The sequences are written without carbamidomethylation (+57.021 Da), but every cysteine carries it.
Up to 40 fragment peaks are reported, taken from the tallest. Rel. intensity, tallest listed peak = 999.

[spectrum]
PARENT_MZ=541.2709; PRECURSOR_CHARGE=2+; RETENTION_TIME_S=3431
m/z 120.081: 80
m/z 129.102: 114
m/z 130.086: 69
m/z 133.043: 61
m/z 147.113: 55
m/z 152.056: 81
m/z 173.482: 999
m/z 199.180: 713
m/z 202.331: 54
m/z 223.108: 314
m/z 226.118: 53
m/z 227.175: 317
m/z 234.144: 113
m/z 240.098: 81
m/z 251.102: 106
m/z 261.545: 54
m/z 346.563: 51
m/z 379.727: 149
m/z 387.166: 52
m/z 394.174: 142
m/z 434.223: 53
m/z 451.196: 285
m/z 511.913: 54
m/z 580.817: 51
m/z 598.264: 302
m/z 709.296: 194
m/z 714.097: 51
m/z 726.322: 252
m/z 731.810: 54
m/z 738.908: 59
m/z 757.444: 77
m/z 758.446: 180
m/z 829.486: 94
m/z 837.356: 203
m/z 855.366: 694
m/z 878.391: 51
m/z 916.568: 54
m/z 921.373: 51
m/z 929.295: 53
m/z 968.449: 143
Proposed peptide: LLEQFGCSK
Chance of being right: 0.99
Close rivals: n/a
Modifications: only the fixed ones
Calculated monoisotopic mass: 1080.5274 Da
Precursor mass error: -0.1 ppm
Cleavages seen: 8 of 8
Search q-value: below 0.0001
Neutral mass: 1080.527 Da
Order not shown by the fragments: none
Ion assignments:
  199.180 a2
  855.366 y7
  227.175 b2
  598.264 y5
  451.196 y4
  726.322 y6
  837.356 y7-H2O
  709.296 y6-NH3
  968.449 y8
  394.174 y3
  129.102 y1-H2O
  234.144 y2
  120.081 imm(F)
  130.086 y1-NH3
  133.043 imm(C(cam))
  147.113 y1

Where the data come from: Organism: Chlamydomonas reinhardtii. Recorded for this sample: material: soluble secretome of mating gametes; extract: SDS-PAGE gel slice, tryptic digest. Digestion enzyme: trypsin. The instrument was Orbitrap Fusion, and the fragmentation method was HCD.